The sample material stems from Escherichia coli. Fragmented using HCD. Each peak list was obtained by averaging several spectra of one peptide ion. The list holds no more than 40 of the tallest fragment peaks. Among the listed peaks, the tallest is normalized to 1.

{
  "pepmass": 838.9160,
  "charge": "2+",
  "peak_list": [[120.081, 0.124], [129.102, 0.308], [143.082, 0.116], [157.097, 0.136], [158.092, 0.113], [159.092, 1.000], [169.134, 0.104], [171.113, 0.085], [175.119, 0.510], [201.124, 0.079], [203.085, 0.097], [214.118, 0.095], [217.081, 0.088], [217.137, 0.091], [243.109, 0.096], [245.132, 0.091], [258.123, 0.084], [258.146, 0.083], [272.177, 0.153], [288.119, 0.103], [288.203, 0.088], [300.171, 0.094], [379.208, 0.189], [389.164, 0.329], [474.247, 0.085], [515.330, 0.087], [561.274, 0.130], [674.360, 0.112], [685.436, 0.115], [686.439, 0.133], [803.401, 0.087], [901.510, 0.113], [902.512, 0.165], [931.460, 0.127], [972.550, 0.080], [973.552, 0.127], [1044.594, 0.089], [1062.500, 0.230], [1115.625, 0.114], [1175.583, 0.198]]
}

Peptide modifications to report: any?
Negative.

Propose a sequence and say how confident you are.
MAWLLMQEISQGNR [secure, 99%]

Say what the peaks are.
158.09 is y(1)-NH3, 159.09 is W immonium, 175.12 is y(1), 201.12 is int IS, 203.09 is b(2), 217.14 is int LM-CO, 245.13 is int LM, 258.12 is int AW, 272.18 is int WL-CO, 300.17 is int WL, 389.16 is b(3), 561.27 is y(5), 674.36 is y(6), 803.40 is y(7), 931.46 is y(8), 1062.50 is y(9), 1175.58 is y(10)

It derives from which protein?
Cytochrome bd-II ubiquinol oxidase subunit 1 (appC, P26459), residues 323 to 336.

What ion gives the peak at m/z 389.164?
m/z 389.164 is identified as b(3), representing the first 3 residues (MAW), charge 1+.

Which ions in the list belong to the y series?
y1, y5, y6, y7, y8, y9 and y10.

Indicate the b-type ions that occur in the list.
b2 and b3.